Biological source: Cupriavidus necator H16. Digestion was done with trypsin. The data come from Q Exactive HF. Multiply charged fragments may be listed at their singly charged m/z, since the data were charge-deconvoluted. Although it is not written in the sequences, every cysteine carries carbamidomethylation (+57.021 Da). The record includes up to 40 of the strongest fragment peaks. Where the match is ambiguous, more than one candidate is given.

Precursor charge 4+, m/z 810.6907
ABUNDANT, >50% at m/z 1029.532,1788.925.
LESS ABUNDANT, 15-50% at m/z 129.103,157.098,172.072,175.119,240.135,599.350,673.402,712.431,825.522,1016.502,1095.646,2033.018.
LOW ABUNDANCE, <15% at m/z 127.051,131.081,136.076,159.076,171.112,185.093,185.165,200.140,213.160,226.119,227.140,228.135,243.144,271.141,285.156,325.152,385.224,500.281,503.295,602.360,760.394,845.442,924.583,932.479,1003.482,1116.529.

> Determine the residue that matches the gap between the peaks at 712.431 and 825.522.
The spacing comes out at 113.091. That corresponds to leucine or isoleucine (L/I), residue mass 113.084.

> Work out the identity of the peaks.
- 175.119: y1
- 503.295: y4
- 602.360: y5
- 673.402: y6
- 845.442: y8
- 932.479: y9
- 1029.532: y10
- 1788.925: y16
- 1016.502: y19 2+
- 159.076: b2
- 500.281: b5
- 599.350: b6
- 712.431: b7
- 825.522: b8
- 924.583: b9
- 1095.646: b11
- 385.224: y3-NH3
- 243.144: y4-H2O 2+
- 240.135: b3-H2O
- 131.081: a2
- 129.103: VG-CO internal
- 157.098: VG internal
- 171.112: LG internal
- 172.072: GN internal
- 185.093: PS internal
- 185.165: VI-CO internal
- 200.140: NL-CO internal
- 213.160: VI internal
- 228.135: NL internal
- 271.141: VGN internal
- 285.156: GNL internal
- 760.394: PETRYL internal
- 136.076: imm(Y)

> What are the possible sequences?
ASVNKVILVGNLGADPETRYLPSGDAVTNIR
Conf.: 0.99
Alternatives: none close

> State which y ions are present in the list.
y1, y4, y5, y6, y8, y9, y10, y16 and y19.

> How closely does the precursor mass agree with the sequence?
The deviation from the calculated m/z of 810.6900 is +0.8 ppm.